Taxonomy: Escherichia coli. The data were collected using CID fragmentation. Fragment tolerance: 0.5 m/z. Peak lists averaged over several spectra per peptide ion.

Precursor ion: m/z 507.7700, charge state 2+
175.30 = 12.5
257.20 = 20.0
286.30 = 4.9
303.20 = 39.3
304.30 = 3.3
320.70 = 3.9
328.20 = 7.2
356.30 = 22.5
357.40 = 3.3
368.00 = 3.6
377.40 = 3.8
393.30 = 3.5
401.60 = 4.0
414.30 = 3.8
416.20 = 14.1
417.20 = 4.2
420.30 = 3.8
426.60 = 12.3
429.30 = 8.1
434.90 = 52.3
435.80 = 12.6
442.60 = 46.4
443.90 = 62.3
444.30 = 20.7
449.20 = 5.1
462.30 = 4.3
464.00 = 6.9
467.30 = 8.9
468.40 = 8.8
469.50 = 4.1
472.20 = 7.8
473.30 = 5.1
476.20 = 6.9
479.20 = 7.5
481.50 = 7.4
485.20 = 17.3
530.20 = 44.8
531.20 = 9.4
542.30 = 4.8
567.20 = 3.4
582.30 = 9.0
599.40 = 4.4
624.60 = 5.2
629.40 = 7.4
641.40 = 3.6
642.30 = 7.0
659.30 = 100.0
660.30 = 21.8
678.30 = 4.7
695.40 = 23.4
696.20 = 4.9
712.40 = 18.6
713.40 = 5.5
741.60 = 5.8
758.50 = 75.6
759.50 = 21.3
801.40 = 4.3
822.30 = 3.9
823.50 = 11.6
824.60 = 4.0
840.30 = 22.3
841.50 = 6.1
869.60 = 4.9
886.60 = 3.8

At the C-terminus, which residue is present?
R (arginine).

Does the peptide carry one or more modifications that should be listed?
None.

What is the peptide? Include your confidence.
GAQVENIQR (almost certain, 99%)

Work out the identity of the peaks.
y5 = 659.30 | y6 = 758.50 | y7++ = 443.90 | y7-H2O++ = 434.90 | y4 = 530.20 | y2 = 303.20 | b7-NH3 = 695.40 | b4 = 356.30 | b8 = 840.30 | y5 M+1 = 660.30 | y6 M+1 = 759.50 | b3 = 257.20 | b7 = 712.40 | b5 = 485.20 | y3 = 416.20 | y1 = 175.30 | b8-NH3 = 823.50 | y4 M+1 = 531.20 | b6-NH3 = 582.30 | b5-H2O = 467.30 | y5-NH3 = 642.30 | b7 M+1 = 713.40 | b6 = 599.40 | y3 M+1 = 417.20 | b8-NH3 M+1 = 824.60 | y7 = 886.60 | y5-H2O = 641.40 | b4 M+1 = 357.40

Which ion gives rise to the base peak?
Assignment for m/z 659.30: y5, i.e. the last 5 residues (ENIQR), charge 1+.

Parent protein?
DNA helicase II (uvrD, P03018), residues 258 to 266.

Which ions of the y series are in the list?
y1, y2, y3, y4, y5, y6 and y7.

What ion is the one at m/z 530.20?
Ion y4 is the peak at m/z 530.20: the last 4 residues (NIQR), charge 1+.